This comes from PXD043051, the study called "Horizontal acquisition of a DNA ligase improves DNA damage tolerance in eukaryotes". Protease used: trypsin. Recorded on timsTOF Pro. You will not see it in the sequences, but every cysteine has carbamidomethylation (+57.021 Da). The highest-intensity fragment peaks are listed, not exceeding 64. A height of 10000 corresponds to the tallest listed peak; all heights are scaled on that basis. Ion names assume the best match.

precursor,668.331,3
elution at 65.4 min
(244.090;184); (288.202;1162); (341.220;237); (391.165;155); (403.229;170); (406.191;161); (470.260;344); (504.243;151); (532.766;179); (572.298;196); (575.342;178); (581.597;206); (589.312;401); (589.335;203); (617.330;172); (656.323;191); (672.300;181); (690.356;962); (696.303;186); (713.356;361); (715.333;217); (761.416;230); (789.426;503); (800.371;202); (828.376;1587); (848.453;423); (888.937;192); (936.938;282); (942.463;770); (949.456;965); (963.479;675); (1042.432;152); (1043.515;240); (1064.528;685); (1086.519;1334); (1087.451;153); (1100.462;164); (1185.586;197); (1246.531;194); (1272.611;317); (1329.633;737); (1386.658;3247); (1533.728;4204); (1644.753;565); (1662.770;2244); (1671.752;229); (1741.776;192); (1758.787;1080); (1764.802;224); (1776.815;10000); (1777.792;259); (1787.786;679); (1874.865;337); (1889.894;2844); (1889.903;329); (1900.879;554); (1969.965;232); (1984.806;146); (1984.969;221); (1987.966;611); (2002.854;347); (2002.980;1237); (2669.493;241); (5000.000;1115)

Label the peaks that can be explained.
288.202 y2, 341.220 b3, 403.229 y3, 470.260 b4, 504.243 int. LNEF, 589.312 y4, 589.335 a5, 617.330 b5, 656.323 y11-H2O++, 690.356 y5, 713.356 b7-H2O, 789.426 y6, 936.938 y16-NH3++, 949.456 y7, 1086.519 y8, 1185.586 y9, 1272.611 y10, 1329.633 y11, 1386.658 y12, 1533.728 y13, 1644.753 y14-H2O, 1662.770 y14, 1758.787 y15-H2O, 1776.815 y15, 1889.894 y16, 2002.980 precursor

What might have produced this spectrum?
ILNEFGGSVHCVTWDIR
How sure: 0.99

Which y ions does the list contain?
y2, y3, y4, y5, y6, y7, y8, y9, y10, y11, y12, y13, y14, y15 and y16.